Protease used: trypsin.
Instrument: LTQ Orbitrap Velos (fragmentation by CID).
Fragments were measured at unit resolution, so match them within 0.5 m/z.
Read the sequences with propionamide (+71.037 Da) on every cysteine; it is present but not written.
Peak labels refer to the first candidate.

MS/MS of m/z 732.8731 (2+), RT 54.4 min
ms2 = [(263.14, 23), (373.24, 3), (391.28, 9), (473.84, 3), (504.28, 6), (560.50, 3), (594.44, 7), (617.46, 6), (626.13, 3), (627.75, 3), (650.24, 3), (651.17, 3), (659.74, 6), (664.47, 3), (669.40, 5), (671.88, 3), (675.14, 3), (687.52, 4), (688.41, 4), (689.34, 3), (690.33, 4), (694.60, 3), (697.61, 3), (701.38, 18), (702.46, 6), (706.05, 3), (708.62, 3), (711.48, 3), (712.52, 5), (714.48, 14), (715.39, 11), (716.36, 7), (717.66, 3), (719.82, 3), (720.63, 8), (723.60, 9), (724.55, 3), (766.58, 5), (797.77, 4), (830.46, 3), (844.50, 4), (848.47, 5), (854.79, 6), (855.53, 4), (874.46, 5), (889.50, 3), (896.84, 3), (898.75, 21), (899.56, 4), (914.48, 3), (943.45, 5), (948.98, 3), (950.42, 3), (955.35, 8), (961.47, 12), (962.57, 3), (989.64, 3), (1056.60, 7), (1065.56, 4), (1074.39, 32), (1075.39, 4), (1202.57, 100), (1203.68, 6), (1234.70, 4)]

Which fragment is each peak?
| m/z | ion |
|---|---|
| 263.14 | y2 |
| 391.28 | y3 |
| 504.28 | y4 |
| 617.46 | y5 |
| 688.41 | y6 |
| 874.46 | y8 |
| 989.64 | y9 |
| 1234.70 | y12 |
| 848.47 | b9 |
| 961.47 | b10 |
| 1074.39 | b11 |
| 1202.57 | b12 |
| 830.46 | b9-H2O |
| 943.45 | b10-H2O |
| 1056.60 | b11-H2O |
| 723.60 | precursor-H2O++ |
| 689.34 | y6 isotope |
| 962.57 | b10 isotope |
| 1075.39 | b11 isotope |
| 1203.68 | b12 isotope |

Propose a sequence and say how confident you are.
MVSSADEGAILKPF 99%

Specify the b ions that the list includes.
b9, b10, b11 and b12.

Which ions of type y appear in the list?
y2, y3, y4, y5, y6, y8, y9 and y12.

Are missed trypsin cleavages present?
Missed cleavages: none.

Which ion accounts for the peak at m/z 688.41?
Assignment for m/z 688.41: y6, i.e. the last 6 residues (AILKPF), charge 1+.